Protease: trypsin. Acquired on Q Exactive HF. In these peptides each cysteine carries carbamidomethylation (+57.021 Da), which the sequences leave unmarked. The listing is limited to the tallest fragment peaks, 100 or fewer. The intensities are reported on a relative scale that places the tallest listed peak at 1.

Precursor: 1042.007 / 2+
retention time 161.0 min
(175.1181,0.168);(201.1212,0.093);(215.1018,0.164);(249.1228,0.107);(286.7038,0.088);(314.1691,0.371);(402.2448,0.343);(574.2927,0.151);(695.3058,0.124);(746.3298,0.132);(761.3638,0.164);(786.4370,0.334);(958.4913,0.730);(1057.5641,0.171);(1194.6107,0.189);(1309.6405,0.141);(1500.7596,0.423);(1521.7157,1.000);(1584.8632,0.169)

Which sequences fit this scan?
VDVFTPDDHVGDVIGDLNR - secure

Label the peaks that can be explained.
- 175.12: y1
- 215.10: b2
- 249.12: int FT
- 314.17: b3
- 402.24: y3
- 574.29: y5
- 761.36: y14++
- 786.44: y7
- 958.49: y9
- 1057.56: y10
- 1194.61: y11
- 1309.64: y12
- 1521.72: y14

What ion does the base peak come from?
m/z 1521.7157 corresponds to y14, i.e. the last 14 residues (PDDHVGDVIGDLNR), charge 1+.